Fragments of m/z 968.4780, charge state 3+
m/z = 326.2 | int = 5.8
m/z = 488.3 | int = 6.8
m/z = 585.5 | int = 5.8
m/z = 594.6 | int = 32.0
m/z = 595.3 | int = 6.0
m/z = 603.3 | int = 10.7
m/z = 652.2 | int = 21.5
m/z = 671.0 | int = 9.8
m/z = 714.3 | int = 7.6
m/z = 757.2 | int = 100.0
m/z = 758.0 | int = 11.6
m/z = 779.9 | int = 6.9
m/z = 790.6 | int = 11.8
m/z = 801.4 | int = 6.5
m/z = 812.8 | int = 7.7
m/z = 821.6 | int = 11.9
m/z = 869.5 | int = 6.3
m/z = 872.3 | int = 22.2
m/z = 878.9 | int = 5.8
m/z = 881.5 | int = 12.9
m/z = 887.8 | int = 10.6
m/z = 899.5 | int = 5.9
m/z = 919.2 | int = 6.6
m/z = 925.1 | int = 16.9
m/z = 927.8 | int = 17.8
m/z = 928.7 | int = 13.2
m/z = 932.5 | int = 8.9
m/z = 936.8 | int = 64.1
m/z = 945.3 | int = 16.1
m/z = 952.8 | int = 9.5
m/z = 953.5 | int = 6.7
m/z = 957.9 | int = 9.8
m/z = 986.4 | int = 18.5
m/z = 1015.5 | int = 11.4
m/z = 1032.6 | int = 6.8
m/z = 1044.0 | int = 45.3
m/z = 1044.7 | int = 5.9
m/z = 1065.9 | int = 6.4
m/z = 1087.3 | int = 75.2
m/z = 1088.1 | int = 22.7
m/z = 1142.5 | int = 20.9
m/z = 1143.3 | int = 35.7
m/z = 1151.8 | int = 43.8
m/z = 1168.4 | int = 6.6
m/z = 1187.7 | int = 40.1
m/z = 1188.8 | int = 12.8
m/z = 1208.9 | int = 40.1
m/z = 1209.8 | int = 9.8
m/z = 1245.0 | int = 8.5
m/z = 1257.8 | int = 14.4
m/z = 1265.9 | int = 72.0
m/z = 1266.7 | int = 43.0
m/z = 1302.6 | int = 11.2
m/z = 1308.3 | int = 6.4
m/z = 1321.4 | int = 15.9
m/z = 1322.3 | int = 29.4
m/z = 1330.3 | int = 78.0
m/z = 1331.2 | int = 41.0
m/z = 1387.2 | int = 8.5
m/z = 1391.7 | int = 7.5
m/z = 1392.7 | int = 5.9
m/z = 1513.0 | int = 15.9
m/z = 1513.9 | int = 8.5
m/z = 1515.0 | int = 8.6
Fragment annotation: 790.6 -> y6; 927.8 -> y7; 1187.7 -> y9; 594.6 -> y9^2; 1302.6 -> y10; 1513.0 -> y12; 757.2 -> y12^2; 821.6 -> y13^2; 872.3 -> y14^2; 936.8 -> y15^2; 986.4 -> y16^2; 1044.0 -> y17^2; 1087.3 -> y18^2; 1208.9 -> y20^2; 1265.9 -> y21^2; 1330.3 -> y22^2; 1387.2 -> y23^2; 925.1 -> y23^3; 488.3 -> b4; 603.3 -> b5; 1032.6 -> b9; 1391.7 -> b12; 812.8 -> y13-H2O^2; 1321.4 -> y22-H2O^2; 714.3 -> b6-NH3; 1015.5 -> b9-NH3; 928.7 -> y7 iso1; 1188.8 -> y9 iso1; 1392.7 -> b12 iso1; 1513.9 -> y12 iso1
Possible identities: {"MIENDQSDVETEPLDPYHLYILLR": "confident, 99%"}
Molecular formula: C129H199N31O43S
Monoisotopic mass: 2902.4059 Da
Precursor mass error: +2.2 ppm
Intensity explained: 63%
Species: Trypanosoma brucei
Residues the ladder does not order: P13-L14, P16-Y17, L19-R24

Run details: The sample derives from Trypanosoma brucei brucei TREU927. Sample conditions: strain: TREU927; material: affinity-purified mitoribosomal small subunit assembly intermediate. Peptides were produced with trypsin as the protease. Instrument used: LTQ Orbitrap Elite. Fragment tolerance: 0.5 m/z.